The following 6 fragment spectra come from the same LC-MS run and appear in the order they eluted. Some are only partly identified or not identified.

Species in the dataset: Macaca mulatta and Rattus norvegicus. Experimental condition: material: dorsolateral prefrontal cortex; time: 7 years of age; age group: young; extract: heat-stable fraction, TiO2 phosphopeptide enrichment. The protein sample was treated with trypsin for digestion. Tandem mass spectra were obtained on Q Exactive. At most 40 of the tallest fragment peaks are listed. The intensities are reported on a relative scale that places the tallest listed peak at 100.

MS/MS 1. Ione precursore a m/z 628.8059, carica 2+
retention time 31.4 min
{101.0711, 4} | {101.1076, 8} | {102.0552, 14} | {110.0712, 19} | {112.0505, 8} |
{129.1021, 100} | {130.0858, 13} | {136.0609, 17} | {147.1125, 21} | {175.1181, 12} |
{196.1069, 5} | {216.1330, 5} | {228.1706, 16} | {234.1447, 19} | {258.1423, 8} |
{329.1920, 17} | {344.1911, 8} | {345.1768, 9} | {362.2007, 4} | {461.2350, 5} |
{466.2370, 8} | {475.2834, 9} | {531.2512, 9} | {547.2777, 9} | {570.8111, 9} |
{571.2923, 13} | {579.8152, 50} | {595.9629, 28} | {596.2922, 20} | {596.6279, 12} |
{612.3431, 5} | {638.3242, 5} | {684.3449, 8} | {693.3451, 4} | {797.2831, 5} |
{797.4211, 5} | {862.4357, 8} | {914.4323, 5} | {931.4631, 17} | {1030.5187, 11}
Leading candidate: KVS(ph)YSHIQSK
P(correct): 90%
Other candidates: KVSYS(ph)HIQSK, probability 5%
The fragments leave the site open.
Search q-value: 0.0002
Fragment ions for the first candidate: 147.1125 = y1+ | 234.1447 = y2+ | 362.2007 = y3+ | 475.2834 = y4+ | 612.3431 = y5+ | 862.4357 = y7+ | 228.1706 = b2+ | 129.1021 = y1-H2O+ | 130.0858 = y1-NH3+ | 216.1330 = y2-H2O+ | 344.1911 = y3-H2O+ | 345.1768 = y3-NH3+ | 931.4631 = y8-H3PO4+ | 466.2370 = y8-H3PO4++ | 1030.5187 = y9-H3PO4+ | 547.2777 = b5-H3PO4+ | 684.3449 = b6-H3PO4+ | 797.4211 = b7-H3PO4+ | 101.1076 = a1+ | 579.8152 = precursor-H3PO4++ | 101.0711 = immonium Q | 110.0712 = immonium H

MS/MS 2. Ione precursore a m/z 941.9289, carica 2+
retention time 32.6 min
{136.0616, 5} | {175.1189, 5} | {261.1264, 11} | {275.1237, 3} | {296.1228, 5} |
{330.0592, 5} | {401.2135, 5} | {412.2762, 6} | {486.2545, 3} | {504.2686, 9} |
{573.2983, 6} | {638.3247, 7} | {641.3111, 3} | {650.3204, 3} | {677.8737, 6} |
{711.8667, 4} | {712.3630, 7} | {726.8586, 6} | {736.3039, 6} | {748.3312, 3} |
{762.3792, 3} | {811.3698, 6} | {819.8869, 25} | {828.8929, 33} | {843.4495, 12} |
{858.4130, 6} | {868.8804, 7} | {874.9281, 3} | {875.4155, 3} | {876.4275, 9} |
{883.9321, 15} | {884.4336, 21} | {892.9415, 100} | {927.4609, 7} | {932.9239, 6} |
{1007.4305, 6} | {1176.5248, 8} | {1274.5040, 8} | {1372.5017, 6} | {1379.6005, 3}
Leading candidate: VRRPS(ph)ESDKEDELDK
P(correct): 45%
Other candidates: VRRPSES(ph)DKEDELDK, probability 45%
The fragments leave the site open.
Fragment ions for the first candidate: 504.2686 = y4+ | 748.3312 = y6+ | 876.4275 = y7+ | 736.3039 = y12++ | 412.2762 = b3+ | 1007.4305 = b8+ | 1379.6005 = b11+ | 811.3698 = b13++ | 868.8804 = b14++ | 486.2545 = y4-H2O+ | 858.4130 = y7-H2O+ | 641.3111 = b11-H3PO4++ | 762.3792 = b13-H3PO4++ | 819.8869 = b14-H3PO4++ | 892.9415 = precursor-H3PO4++ | 932.9239 = precursor-H2O++

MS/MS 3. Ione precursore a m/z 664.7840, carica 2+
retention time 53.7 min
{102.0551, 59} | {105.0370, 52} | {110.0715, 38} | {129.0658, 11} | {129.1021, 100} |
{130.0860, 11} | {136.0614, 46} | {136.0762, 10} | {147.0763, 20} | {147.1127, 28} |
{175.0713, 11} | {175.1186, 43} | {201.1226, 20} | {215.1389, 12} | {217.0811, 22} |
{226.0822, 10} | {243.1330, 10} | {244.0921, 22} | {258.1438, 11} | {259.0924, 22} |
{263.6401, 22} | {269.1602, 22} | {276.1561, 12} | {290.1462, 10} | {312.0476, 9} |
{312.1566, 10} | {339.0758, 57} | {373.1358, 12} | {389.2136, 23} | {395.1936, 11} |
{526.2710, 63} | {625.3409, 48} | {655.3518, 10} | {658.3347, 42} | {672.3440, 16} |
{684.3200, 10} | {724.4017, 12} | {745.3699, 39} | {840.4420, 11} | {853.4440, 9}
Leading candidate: SSS(ph)ELSPDAVEK
P(correct): 75%
Other candidates: S(ph)SSELSPDAVEK, probability 10%; SS(ph)SELSPDAVEK, probability 10%
The fragments leave the site open.
Fragment ions for the first candidate: 147.1127 = y1+ | 276.1561 = y2+ | 658.3347 = y6+ | 745.3699 = y7+ | 175.0713 = b2+ | 129.1021 = y1-H2O+ | 130.0860 = y1-NH3+ | 258.1438 = y2-H2O+ | 840.4420 = y8-H2O+ | 244.0921 = b3-H3PO4+ | 373.1358 = b4-H3PO4+ | 147.0763 = a2+ | 102.0551 = immonium E

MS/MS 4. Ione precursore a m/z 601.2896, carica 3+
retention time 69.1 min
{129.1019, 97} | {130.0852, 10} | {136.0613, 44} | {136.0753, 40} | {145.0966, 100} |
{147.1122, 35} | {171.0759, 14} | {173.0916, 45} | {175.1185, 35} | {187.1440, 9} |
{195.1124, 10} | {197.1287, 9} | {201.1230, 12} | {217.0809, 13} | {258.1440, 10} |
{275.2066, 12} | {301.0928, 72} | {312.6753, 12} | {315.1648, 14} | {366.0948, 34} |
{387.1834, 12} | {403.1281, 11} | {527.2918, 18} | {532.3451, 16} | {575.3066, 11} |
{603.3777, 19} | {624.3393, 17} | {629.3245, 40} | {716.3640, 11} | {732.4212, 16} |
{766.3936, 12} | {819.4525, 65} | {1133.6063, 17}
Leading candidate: TAS(ph)ESISNLSEAGSIKK
P(correct): 50%
Other candidates: TASES(ph)ISNLSEAGSIKK, probability 40%
The fragments leave the site open.
Fragment ions for the first candidate: 147.1122 = y1+ | 275.2066 = y2+ | 532.3451 = y5+ | 603.3777 = y6+ | 732.4212 = y7+ | 819.4525 = y8+ | 1133.6063 = y11+ | 173.0916 = b2+ | 129.1019 = y1-H2O+ | 130.0852 = y1-NH3+ | 766.3936 = y15-H3PO4++ | 145.0966 = a2+ | 258.1440 = GSI internal | 315.1648 = ISN internal

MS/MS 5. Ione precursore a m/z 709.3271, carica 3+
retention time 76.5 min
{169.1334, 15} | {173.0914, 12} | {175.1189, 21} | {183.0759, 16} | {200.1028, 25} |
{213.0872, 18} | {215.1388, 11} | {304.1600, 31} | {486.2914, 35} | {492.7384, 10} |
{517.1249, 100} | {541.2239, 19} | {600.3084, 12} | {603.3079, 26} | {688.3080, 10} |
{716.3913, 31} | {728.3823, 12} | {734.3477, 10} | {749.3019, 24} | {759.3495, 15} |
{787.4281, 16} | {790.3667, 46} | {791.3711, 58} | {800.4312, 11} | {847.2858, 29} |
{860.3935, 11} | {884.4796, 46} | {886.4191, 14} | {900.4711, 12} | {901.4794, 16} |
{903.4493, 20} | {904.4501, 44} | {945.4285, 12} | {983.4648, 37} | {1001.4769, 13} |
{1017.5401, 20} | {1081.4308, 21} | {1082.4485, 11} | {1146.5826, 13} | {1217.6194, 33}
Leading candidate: KTDDVEATSS(ph)QPALALDER
P(correct): 50%
Other candidates: KTDDVEATS(ph)SQPALALDER, probability 45%
The fragments leave the site open.
Fragment ions for the first candidate: 175.1189 = y1+ | 304.1600 = y2+ | 603.3079 = y5+ | 716.3913 = y6+ | 787.4281 = y7+ | 884.4796 = y8+ | 173.0914 = b3++ | 688.3080 = b6+ | 759.3495 = b7+ | 860.3935 = b8+

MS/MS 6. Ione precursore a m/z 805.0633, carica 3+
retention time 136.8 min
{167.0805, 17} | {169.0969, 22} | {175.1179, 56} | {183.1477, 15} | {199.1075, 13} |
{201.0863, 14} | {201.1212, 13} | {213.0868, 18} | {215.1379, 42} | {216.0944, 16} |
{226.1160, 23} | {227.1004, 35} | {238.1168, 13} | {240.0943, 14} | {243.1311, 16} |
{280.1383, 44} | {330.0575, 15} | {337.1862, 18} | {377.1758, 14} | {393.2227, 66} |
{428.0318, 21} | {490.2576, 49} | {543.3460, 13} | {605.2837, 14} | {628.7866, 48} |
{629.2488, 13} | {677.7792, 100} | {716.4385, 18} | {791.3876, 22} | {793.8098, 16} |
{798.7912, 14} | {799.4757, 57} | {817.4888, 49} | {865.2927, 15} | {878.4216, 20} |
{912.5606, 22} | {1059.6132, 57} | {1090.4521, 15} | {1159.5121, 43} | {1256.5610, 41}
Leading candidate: AAHLPLLTIEPPS(ph)DSSVDLSDR
P(correct): 85%
Other candidates: AAHLPLLTIEPPSDS(ph)SVDLSDR, probability 10%
The fragments leave the site open.
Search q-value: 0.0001
Fragment ions for the first candidate: 175.1179 = y1+ | 377.1758 = y3+ | 490.2576 = y4+ | 605.2837 = y5+ | 791.3876 = y7+ | 878.4216 = y8+ | 629.2488 = y11++ | 677.7792 = y12++ | 280.1383 = b3+ | 393.2227 = b4+ | 716.4385 = b7+ | 817.4888 = b8+ | 1059.6132 = b10+ | 1159.5121 = y11-H3PO4+ | 1256.5610 = y12-H3PO4+ | 628.7866 = y12-H3PO4++ | 799.4757 = b8-H2O+ | 912.5606 = b9-H2O+ | 199.1075 = EP-CO internal | 201.1212 = LS internal | 215.1379 = LT internal | 227.1004 = EP internal | 243.1311 = IE internal